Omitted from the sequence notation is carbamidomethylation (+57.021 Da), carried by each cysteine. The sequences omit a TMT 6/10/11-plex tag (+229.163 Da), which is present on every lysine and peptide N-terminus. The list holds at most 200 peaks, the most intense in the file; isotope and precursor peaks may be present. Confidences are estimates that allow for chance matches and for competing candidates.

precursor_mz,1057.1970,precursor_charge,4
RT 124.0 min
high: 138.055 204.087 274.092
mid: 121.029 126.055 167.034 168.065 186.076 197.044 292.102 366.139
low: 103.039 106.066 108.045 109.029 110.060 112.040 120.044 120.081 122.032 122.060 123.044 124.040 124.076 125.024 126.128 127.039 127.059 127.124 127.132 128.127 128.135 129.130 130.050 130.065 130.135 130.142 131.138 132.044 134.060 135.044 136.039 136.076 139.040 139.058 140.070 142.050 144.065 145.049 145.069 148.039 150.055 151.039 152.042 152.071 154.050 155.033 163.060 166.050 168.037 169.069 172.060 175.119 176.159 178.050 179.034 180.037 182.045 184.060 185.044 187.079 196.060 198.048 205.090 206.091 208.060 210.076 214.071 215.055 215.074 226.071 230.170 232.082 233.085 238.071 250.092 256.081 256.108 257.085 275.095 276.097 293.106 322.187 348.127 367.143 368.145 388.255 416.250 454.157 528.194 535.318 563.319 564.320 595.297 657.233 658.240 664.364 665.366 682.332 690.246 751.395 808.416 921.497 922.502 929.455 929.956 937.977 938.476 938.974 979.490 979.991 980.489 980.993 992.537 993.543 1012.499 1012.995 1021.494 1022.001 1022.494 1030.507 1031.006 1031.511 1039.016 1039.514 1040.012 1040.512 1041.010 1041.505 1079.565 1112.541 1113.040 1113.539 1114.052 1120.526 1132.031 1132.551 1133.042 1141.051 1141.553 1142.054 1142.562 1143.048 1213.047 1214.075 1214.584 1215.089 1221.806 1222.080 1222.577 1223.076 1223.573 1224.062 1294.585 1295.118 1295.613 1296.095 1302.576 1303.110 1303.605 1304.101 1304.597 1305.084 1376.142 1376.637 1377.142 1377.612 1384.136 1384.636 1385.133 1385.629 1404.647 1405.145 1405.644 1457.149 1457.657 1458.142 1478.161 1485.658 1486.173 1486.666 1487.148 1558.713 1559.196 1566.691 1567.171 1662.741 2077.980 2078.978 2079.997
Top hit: WFTSGLASN[Glycan:HexNAc4Hex5Fuc1NeuAc2]SSWFR, probability 90%
Modifications: an N-glycan of composition HexNAc4Hex5Fuc1NeuAc2 on N9; Elemental formula: C175[13C]4H270N27[15N]O88; Monoisotopic mass: 4224.7618 Da; Precursor error: -0.7 ppm; Cleavages seen: 4 of 13; Residues the ladder does not order: S4-F13
Annotated peaks:
- 175.119: y1
- 416.250: b1
- 563.319: b2
- 664.364: b3
- 138.055: oxonium HexNAc fragment
- 144.065: oxonium HexNAc fragment
- 168.065: oxonium HexNAc-2H2O
- 186.076: oxonium HexNAc-H2O
- 204.087: oxonium HexNAc
- 274.092: oxonium NeuAc-H2O
- 292.102: oxonium NeuAc
- 366.139: oxonium HexHexNAc
- 528.194: oxonium Hex2HexNAc
- 657.233: oxonium HexHexNAcNeuAc
- 937.977: Y0(2+)
- 1039.514: Y1(2+)
- 1112.541: Y1+Fuc(2+)
- 1141.051: Y2(2+)
- 1214.075: Y2+Fuc(2+)
- 1222.080: Y3(2+)
- 1303.110: Y4(2+)
- 1384.136: Y5(2+)
- 230.170: whole tag
- 126.128: reporter
- 127.124: reporter
- 127.132: reporter
- 128.127: reporter
- 128.135: reporter
- 129.130: reporter
- 130.135: reporter
- 130.142: reporter
- 131.138: reporter
- 139.058: oxonium HexNAc fragment M+1
- 145.069: oxonium HexNAc fragment M+1
- 169.069: oxonium HexNAc-2H2O M+1
- 187.079: oxonium HexNAc-H2O M+1
- 205.090: oxonium HexNAc M+1
- 275.095: oxonium NeuAc-H2O M+1
- 276.097: oxonium NeuAc-H2O M+2
- 293.106: oxonium NeuAc M+1
- 367.143: oxonium HexHexNAc M+1
- 368.145: oxonium HexHexNAc M+2
- 564.320: b2 M+1
- 658.240: oxonium HexHexNAcNeuAc M+1
- 665.366: b3 M+1
- 938.476: Y0(2+) M+1
- 938.974: Y0(2+) M+2
- 1040.012: Y1(2+) M+1
- 1040.512: Y1(2+) M+2
- 1041.010: Y1(2+) M+3
- 1113.040: Y1+Fuc(2+) M+1
- 1113.539: Y1+Fuc(2+) M+2
- 1141.553: Y2(2+) M+1
- 1142.054: Y2(2+) M+2
- 1142.562: Y2(2+) M+3
- 1214.584: Y2+Fuc(2+) M+1
- 1215.089: Y2+Fuc(2+) M+2
- 1222.577: Y3(2+) M+1
- 1223.076: Y3(2+) M+2
- 1223.573: Y3(2+) M+3
- 1303.605: Y4(2+) M+1
- 1304.101: Y4(2+) M+2
- 1304.597: Y4(2+) M+3
- 1384.636: Y5(2+) M+1
- 1385.133: Y5(2+) M+2
- 1385.629: Y5(2+) M+3

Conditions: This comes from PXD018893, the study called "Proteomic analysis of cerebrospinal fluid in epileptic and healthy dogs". This one is from Canis lupus familiaris. Conditions of this sample: material: cerebrospinal fluid. The digesting enzyme was trypsin. Spectra were acquired on Q Exactive Plus.